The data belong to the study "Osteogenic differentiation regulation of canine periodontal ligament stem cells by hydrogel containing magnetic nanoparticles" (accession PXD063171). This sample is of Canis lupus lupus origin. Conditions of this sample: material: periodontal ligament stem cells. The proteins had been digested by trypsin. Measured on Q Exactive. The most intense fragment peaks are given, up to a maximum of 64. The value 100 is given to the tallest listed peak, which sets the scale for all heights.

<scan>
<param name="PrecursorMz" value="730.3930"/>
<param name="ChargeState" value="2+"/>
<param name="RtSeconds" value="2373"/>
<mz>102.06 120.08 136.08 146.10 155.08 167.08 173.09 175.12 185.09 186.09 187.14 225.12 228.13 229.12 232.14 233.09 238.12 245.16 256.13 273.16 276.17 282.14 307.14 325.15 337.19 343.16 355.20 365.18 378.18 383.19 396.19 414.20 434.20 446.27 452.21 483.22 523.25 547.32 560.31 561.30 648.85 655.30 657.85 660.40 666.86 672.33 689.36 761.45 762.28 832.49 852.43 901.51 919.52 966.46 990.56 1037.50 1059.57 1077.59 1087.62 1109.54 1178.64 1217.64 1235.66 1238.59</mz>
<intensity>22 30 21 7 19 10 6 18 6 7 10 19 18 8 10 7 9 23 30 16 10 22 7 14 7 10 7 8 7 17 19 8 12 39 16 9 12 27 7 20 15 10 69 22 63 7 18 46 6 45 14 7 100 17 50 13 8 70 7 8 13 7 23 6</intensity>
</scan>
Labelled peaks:
mz,ion
175.12,y1
276.17,y2
446.27,y4
547.32,y5
660.40,y6
761.45,y7
832.49,y8
919.52,y9
990.56,y10
1077.59,y11
1178.64,y12
1235.66,y13
666.86,y14 2+
225.12,b2
282.14,b3
383.19,b4
901.51,y9-H2O
1059.57,y11-H2O
1217.64,y13-H2O
657.85,y14-H2O 2+
365.18,b4-H2O
452.21,b5-H2O
523.25,b6-H2O
355.20,a4
155.08,PG internal
173.09,AT internal
238.12,PGT-H2O internal
256.13,PGT internal
343.16,PGTS internal
414.20,PGTSA internal
Peptide: [Formyl]-VPGTSASATLTGLTR (fairly confident)
PTMs: formylation on the N-terminus
Calculated mass: 1458.7678 Da
Precursor mass error: +2.5 ppm
Intensity explained: 66%
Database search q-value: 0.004
Measured neutral mass: 1458.771 Da
Residues the ladder does not order: G12-L13